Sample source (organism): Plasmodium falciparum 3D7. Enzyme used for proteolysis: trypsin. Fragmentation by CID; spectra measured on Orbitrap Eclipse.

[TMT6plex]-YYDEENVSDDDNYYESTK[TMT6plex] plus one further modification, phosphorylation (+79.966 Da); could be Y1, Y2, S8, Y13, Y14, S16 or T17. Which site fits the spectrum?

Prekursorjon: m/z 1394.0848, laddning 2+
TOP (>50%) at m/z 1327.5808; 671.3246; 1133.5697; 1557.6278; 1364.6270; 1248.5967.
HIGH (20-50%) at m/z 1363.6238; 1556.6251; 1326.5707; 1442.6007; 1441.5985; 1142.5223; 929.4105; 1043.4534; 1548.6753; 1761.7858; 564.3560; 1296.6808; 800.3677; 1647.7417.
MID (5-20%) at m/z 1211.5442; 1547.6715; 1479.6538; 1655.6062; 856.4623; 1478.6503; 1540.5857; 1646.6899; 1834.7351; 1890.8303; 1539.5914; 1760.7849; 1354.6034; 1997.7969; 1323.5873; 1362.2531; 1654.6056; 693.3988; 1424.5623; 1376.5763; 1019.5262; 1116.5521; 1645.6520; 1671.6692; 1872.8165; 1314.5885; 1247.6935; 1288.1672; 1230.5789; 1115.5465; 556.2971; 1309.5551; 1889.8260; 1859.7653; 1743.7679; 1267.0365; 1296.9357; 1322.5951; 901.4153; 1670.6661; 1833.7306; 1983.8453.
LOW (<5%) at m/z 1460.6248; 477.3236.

The modification resides on S8; written in full, [TMT6plex]-YYDEENVS[Phospho]DDDNYYESTK[TMT6plex]. What is seen for y7 at 1133.5697, y8 at 1248.5967 and y9 at 1363.6238 fits S8 and does not fit Y13. b3 at 671.3246, b5 at 929.4105 and b7 at 1142.5223: consistent with S8, not with Y2. Placement on S8 fits y7 at 1133.5697, y8 at 1248.5967 and y9 at 1363.6238; placement on Y14 does not.

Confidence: 99%
Matched peaks: y2 = 477.32; b2 = 556.30; y3 = 564.36; b3 = 671.32; y4 = 693.40; b4 = 800.37; y5 = 856.46; a5 = 901.42; b5 = 929.41; y6 = 1019.53; b6 = 1043.45; y7-NH3 = 1116.55; y7 = 1133.57; b7 = 1142.52; b8-H3PO4 = 1211.54; y8-H2O = 1230.58; y8 = 1248.60; b9-H3PO4 = 1326.57; y9 = 1363.62; y9 M+1 = 1364.63; b10-H3PO4 = 1441.60; b10-H3PO4 M+1 = 1442.60; y10 = 1478.65; y10 M+1 = 1479.65; y11-H3PO4 = 1547.67; y11-H3PO4 M+1 = 1548.68; b11-H3PO4 = 1556.63; b11-H3PO4 M+1 = 1557.63; y11 = 1645.65; b11 = 1654.61; b11 M+1 = 1655.61; b12-H3PO4 = 1670.67; b12-H3PO4 M+1 = 1671.67; y13-H3PO4 = 1760.78; b13-H3PO4 = 1833.73; y14-H3PO4 = 1889.83; y14-H3PO4 M+1 = 1890.83